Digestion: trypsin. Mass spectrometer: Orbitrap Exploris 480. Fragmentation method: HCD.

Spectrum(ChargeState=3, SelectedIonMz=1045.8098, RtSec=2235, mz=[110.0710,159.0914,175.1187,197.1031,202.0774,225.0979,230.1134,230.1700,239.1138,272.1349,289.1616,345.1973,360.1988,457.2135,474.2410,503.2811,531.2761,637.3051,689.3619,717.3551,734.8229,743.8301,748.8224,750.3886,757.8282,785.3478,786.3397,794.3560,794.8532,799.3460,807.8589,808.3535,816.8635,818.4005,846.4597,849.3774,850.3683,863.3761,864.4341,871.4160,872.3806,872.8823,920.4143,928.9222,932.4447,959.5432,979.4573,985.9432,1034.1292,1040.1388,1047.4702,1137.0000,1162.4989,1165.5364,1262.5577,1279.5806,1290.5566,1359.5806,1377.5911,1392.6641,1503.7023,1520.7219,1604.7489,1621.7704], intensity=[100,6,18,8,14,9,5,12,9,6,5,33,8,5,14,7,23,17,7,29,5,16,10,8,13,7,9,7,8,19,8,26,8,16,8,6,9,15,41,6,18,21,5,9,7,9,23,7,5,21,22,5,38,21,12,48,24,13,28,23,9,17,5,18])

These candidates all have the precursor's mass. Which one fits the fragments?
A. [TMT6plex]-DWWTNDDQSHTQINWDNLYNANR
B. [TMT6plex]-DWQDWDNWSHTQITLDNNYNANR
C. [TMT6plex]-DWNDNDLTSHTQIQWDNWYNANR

A, [TMT6plex]-DWWTNDDQSHTQINWDNLYNANR.

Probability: 99%
Ions assigned:
immonium H 110.07
immonium W 159.09
y1+ 175.12
internal SH-CO 197.10
internal SH 225.10
internal TQ 230.11
intact tag 230.17
internal HT 239.11
y2-NH3+ 272.13
y2+ 289.16
b1+ 345.20
y3+ 360.20
y4-NH3+ 457.21
y4+ 474.24
a2+ 503.28
b2+ 531.28
y5+ 637.31
a3+ 689.36
b3+ 717.36
b10-H2O++ 748.82
y6+ 750.39
b10++ 757.83
b11-H2O++ 799.35
b11++ 808.35
b4+ 818.40
b12-H2O++ 863.38
y7+ 864.43
b12++ 872.38
b12++ M+1 872.88
b13-NH3++ 920.41
b13++ 928.92
b5+ 932.44
y8+ 979.46
b14++ 985.94
prec-NH3+++ 1040.14
b6+ 1047.47
b7+ 1162.50
y9+ 1165.54
y10-NH3+ 1262.56
y10+ 1279.58
b8+ 1290.56
b9-H2O+ 1359.58
b9+ 1377.59
y11+ 1392.66
y12-NH3+ 1503.70
y12+ 1520.72
y13-NH3+ 1604.75
y13+ 1621.77